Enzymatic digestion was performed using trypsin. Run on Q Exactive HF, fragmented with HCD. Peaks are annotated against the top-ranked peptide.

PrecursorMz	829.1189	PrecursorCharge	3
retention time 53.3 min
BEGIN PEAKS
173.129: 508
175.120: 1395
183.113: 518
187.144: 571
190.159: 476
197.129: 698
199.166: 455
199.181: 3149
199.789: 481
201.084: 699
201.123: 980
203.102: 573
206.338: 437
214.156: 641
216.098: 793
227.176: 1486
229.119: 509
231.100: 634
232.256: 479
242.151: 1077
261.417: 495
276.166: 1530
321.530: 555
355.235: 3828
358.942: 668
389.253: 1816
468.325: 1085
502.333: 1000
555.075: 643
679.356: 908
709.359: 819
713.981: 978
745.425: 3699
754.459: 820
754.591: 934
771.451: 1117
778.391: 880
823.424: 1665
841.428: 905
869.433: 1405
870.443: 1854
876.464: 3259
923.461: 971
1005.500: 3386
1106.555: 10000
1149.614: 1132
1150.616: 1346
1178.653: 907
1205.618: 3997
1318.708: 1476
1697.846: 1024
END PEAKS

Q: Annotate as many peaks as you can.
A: int. VT-CO (173.13), y1 (175.12), int. VT-H2O (183.11), a2 (199.18), int. VT (201.12), int. TE-CO (203.10), int. IQ-CO (214.16), int. NT (216.10), b2 (227.18), int. TE (231.10), int. IQ (242.15), y2 (276.17), b3 (355.24), y3 (389.25), b4 (468.33), y4 (502.33), y6 (745.43), y7 (876.46), y8 (1005.50), y9 (1106.56), b11-NH3 (1150.62), y10 (1205.62), y11 (1318.71)

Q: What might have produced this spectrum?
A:
1) LIQLAEGNLNTLVTEMNELLTR (confidence 99%)

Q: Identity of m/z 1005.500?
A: For m/z 1005.500, the assignment is y8: the last 8 residues (EMNELLTR), charge 1+.

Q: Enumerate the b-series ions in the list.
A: b2, b3 and b4.